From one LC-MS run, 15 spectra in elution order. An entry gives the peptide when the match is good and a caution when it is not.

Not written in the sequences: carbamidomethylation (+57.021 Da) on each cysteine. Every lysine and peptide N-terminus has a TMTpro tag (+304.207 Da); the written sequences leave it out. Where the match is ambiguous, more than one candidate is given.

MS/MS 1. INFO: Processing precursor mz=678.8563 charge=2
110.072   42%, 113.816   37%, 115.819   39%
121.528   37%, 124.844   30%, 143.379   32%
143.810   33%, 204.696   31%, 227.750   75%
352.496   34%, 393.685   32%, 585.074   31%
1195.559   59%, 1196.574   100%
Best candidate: unassigned

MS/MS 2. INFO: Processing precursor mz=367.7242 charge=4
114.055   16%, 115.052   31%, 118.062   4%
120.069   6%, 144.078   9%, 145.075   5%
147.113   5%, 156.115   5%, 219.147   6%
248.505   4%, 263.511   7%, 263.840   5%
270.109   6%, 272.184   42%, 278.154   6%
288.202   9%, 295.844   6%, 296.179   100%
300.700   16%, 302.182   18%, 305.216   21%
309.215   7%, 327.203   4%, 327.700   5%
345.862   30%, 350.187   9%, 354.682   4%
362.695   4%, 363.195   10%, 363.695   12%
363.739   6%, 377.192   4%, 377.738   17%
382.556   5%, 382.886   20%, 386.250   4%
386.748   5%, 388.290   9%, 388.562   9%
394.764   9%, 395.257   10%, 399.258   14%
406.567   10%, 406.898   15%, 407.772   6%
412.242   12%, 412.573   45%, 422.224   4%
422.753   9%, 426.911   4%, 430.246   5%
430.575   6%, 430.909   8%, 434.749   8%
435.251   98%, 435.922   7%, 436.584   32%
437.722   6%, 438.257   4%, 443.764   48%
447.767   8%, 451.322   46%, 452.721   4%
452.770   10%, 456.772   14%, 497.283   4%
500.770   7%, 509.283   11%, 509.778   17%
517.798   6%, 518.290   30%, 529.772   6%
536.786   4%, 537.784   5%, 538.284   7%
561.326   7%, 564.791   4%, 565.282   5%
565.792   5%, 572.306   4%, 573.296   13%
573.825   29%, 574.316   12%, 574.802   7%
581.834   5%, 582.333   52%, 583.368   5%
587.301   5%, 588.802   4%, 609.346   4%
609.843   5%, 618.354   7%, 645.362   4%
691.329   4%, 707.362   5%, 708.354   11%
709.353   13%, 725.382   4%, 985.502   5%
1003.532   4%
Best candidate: RRPGDMK
Match confidence: very weak, 25%
Next best: anything else (moderate, 75%)
Peak identities:
int(PGD): 270.109
b5^3+: 296.179
b2-17^2+: 300.700
cleaved tag: 305.216
b2^2+: 309.215
b4-17^2+: 377.738
b4^2+: 386.250
b5-17^2+: 435.251
b5^2+: 443.764
y1: 451.322
b6-17^2+: 500.770
b6^2+: 509.283

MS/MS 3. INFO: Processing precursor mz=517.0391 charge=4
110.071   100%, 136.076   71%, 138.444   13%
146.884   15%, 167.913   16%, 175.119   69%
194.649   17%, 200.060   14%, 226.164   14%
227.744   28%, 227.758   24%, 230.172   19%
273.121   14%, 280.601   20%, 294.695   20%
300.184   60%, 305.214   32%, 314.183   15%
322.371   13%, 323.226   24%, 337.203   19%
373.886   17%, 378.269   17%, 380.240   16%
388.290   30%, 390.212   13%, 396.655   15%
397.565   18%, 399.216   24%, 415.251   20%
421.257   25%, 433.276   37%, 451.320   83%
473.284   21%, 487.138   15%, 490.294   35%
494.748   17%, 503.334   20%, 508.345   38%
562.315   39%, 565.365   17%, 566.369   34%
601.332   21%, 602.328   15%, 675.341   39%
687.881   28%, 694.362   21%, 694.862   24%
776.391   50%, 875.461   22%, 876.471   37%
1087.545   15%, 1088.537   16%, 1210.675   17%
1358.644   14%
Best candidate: unknown

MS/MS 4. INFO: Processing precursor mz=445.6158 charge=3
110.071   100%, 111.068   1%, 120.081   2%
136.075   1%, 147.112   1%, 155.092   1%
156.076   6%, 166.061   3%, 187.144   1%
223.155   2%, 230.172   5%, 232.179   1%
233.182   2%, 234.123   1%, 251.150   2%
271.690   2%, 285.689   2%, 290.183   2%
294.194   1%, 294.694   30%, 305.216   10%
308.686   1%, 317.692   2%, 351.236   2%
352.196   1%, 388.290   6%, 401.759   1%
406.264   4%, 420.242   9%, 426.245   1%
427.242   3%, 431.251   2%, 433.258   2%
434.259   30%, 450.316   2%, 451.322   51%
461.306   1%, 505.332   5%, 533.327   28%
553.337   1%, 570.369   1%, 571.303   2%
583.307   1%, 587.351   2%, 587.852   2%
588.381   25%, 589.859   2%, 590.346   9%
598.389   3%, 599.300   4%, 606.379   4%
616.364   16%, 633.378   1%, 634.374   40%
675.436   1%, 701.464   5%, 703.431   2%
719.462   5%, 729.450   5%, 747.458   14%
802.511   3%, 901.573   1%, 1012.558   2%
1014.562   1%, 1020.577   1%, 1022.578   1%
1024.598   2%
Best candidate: none found

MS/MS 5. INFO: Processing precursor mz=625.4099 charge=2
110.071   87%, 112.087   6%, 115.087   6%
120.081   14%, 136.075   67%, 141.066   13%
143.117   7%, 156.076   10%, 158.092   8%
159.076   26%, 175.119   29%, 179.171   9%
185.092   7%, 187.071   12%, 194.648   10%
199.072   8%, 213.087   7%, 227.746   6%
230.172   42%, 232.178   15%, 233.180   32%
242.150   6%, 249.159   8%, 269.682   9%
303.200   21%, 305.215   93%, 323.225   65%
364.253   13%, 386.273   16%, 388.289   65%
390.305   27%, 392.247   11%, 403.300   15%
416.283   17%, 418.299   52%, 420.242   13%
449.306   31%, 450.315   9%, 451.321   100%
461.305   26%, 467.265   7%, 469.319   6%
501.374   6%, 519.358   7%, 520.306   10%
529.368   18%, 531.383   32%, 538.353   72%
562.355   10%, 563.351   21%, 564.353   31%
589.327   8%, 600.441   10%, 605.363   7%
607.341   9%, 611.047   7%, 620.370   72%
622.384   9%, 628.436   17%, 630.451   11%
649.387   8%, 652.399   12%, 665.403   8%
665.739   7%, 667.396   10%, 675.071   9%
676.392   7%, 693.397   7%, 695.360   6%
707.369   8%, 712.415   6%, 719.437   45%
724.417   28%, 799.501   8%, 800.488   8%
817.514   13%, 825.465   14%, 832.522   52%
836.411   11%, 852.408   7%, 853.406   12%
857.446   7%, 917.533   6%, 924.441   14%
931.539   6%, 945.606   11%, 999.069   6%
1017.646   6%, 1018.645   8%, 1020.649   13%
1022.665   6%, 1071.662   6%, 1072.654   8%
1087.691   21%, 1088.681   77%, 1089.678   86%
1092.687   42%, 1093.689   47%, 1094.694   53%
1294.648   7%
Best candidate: not identified

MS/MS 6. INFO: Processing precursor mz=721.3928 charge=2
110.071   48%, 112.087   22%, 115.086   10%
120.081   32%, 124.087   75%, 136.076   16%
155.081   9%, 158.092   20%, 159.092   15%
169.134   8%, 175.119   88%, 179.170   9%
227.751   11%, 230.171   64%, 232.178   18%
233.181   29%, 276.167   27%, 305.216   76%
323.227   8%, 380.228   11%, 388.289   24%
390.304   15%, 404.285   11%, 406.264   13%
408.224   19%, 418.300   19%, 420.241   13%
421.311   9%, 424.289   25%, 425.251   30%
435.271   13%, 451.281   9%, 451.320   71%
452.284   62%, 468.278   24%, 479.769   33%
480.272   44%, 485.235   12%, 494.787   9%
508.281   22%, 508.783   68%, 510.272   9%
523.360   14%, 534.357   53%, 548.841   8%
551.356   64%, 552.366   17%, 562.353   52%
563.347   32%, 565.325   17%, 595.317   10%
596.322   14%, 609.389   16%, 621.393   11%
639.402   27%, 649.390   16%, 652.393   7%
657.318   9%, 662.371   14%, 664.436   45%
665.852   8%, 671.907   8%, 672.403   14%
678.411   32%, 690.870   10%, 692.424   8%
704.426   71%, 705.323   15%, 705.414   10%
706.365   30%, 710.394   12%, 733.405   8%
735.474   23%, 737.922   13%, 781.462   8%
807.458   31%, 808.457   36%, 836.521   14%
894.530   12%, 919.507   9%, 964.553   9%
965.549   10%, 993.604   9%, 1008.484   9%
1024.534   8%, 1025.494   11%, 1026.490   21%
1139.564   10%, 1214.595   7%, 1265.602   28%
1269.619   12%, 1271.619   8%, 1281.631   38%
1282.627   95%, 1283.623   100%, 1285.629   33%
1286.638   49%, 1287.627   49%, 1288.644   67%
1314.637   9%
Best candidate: no confident match

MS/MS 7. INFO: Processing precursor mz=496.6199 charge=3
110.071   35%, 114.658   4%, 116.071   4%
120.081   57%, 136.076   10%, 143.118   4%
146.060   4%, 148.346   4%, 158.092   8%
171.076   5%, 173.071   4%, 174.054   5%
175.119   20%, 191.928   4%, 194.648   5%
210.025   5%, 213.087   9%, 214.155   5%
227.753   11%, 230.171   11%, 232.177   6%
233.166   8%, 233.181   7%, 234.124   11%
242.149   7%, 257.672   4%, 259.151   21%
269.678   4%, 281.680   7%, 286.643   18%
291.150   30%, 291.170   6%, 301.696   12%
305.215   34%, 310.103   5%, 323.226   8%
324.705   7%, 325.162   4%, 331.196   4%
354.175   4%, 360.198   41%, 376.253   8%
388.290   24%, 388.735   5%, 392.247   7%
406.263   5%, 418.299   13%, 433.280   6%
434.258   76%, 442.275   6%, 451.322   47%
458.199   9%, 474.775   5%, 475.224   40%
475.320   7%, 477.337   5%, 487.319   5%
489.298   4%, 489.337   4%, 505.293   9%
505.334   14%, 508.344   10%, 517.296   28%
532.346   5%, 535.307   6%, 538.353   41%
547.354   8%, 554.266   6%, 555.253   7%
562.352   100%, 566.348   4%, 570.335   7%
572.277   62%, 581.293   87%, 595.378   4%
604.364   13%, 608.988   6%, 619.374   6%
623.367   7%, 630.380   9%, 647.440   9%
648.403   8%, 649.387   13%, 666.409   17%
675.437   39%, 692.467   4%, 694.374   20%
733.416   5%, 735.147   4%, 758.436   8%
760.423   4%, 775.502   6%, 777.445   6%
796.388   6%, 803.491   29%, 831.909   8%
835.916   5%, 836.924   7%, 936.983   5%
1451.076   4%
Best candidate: SLGLQLPDGQR
Match confidence: very strong, 99%
Next best: none
Peak identities:
y1-17: 158.092
y1: 175.119
y5^2+: 286.643
cleaved tag: 305.215
y3: 360.198
b1: 392.247
y4-17: 458.199
y4: 475.224
a2: 477.337
b2-18: 487.319
b2: 505.334
y5-18: 554.266
y5-17: 555.253
b3: 562.352
y5: 572.277
a4: 647.440
b4: 675.437
a5: 775.502
y7-17: 796.388
b5: 803.491

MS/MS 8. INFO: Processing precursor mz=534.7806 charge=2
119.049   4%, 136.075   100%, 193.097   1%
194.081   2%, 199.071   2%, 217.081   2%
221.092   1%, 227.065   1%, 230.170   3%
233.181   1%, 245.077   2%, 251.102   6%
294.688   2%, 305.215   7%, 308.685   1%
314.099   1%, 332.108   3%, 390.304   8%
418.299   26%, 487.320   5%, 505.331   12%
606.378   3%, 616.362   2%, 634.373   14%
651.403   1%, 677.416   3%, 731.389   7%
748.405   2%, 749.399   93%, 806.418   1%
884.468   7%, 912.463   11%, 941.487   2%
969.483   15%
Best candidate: unidentified

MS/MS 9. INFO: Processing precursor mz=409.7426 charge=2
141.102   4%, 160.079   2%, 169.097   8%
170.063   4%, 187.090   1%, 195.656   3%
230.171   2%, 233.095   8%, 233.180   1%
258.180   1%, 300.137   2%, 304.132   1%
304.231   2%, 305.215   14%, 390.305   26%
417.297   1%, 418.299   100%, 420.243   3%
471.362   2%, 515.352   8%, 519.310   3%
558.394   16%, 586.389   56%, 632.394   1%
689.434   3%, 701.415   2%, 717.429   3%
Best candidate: not identified

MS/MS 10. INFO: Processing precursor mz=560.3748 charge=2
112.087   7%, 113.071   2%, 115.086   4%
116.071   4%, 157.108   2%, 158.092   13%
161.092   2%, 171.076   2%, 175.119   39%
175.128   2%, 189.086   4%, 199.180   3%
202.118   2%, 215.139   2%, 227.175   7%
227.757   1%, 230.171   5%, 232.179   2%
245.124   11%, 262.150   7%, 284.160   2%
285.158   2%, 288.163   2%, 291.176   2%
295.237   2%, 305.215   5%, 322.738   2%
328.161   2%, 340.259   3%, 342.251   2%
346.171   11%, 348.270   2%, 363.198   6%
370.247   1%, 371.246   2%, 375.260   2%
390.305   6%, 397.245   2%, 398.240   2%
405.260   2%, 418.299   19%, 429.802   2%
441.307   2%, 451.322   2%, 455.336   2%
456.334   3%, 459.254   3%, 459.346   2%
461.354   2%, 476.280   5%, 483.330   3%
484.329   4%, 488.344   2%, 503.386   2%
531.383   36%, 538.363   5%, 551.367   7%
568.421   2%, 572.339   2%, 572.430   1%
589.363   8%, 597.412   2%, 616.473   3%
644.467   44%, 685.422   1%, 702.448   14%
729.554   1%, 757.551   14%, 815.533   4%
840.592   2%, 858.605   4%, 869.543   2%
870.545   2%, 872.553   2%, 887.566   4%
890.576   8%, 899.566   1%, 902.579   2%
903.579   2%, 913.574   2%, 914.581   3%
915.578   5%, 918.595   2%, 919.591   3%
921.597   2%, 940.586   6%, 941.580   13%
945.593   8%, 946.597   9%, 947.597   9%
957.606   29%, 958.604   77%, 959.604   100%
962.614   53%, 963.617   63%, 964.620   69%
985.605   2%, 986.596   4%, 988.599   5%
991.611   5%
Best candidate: LLLITSR
Match confidence: strong, 90%
Next best: none
Peak identities:
immonium R-17: 112.087
y1-18: 157.108
y1-17: 158.092
y1: 175.119
y2-17: 245.124
y2: 262.150
cleaved tag: 305.215
int(LLI): 340.259
y3-17: 346.171
y3: 363.198
a1: 390.305
b1: 418.299
int(LLIT): 441.307
y4-17: 459.254
y4: 476.280
a2: 503.386
b2: 531.383
precursor-18^2+: 551.367
y5-17: 572.339
y5: 589.363
a3: 616.473
b3: 644.467
y6-17: 685.422
y6: 702.448
a4: 729.554
b4: 757.551
b5-18: 840.592
b5: 858.605

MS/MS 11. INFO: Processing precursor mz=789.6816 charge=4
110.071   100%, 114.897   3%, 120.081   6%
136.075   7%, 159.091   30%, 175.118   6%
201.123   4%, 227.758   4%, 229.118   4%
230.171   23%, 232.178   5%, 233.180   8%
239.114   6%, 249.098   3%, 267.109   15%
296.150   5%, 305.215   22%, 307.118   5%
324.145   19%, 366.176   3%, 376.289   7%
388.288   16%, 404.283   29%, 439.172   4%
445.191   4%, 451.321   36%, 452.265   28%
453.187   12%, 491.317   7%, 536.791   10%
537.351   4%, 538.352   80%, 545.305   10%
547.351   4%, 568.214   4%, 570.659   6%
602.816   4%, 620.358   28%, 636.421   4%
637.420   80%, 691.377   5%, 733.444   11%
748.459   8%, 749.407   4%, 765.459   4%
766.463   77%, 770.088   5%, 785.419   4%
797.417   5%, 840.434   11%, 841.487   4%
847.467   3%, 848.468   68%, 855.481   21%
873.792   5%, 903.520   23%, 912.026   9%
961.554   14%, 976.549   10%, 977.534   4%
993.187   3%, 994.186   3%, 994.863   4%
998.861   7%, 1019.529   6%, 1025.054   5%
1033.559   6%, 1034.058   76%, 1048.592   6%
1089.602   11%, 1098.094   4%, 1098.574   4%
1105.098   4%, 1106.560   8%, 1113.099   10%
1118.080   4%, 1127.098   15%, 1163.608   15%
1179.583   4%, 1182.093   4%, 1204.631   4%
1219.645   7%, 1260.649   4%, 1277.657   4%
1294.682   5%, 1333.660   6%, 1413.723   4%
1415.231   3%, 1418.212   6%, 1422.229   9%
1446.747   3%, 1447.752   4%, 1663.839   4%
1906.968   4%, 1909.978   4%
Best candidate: unknown

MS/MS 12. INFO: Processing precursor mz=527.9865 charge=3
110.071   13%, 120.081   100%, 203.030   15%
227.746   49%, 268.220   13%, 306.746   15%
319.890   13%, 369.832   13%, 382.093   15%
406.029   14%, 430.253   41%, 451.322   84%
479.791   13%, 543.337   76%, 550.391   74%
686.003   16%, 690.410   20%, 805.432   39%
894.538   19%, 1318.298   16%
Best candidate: not identified

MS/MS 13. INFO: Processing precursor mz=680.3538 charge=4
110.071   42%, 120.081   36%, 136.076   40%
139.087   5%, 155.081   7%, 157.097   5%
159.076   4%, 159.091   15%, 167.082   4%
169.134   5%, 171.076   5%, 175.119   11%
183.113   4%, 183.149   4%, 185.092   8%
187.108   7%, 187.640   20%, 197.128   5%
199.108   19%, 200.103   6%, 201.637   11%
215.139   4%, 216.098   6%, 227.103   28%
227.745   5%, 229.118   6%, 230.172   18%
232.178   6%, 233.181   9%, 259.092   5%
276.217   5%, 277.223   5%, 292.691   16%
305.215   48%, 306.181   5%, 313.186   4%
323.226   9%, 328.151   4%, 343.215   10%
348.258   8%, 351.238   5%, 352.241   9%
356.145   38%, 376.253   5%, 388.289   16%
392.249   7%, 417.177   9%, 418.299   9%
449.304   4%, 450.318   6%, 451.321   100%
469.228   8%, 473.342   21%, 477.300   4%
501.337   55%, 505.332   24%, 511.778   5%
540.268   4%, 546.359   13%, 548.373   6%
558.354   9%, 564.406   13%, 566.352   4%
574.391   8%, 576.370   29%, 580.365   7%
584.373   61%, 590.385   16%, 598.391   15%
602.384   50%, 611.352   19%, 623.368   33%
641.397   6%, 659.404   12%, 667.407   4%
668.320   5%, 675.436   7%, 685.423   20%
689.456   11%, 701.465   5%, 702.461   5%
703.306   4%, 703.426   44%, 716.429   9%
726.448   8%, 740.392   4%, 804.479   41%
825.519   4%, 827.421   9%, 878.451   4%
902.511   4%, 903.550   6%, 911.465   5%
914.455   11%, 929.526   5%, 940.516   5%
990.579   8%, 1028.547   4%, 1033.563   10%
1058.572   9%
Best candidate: none found

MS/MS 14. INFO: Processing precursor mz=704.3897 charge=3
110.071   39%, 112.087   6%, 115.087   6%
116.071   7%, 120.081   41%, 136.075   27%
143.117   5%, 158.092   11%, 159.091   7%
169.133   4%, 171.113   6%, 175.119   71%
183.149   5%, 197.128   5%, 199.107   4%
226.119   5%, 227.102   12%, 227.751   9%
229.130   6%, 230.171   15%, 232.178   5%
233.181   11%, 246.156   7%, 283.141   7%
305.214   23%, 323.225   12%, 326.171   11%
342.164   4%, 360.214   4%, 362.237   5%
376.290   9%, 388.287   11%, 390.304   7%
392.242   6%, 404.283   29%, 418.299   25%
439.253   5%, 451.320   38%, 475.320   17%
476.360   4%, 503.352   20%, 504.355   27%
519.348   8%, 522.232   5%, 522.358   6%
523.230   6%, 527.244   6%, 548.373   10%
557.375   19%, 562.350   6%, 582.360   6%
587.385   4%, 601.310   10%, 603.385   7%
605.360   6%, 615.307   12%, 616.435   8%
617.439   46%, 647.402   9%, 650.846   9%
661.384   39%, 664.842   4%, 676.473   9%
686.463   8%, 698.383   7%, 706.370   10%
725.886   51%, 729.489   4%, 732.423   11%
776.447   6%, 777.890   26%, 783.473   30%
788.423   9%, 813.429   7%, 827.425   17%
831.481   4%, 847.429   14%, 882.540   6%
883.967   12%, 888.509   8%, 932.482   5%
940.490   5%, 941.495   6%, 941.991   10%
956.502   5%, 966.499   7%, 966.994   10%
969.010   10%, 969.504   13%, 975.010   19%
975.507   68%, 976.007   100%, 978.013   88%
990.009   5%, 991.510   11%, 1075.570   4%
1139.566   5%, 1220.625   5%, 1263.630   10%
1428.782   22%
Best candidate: no confident match

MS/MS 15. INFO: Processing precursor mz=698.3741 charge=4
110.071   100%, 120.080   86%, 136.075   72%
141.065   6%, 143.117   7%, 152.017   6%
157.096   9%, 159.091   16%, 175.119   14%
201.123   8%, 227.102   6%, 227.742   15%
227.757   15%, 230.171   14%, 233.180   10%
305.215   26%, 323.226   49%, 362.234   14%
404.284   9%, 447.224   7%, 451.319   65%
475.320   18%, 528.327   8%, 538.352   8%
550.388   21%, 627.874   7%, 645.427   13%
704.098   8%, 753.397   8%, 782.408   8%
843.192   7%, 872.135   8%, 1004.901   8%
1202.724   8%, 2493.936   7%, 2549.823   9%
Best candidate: no reliable match

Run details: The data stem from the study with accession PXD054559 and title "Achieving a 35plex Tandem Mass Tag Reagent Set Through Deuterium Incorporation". organism=Homo sapiens. Experimental condition: material: cells. Proteolysis: trypsin. Fragmentation: HCD.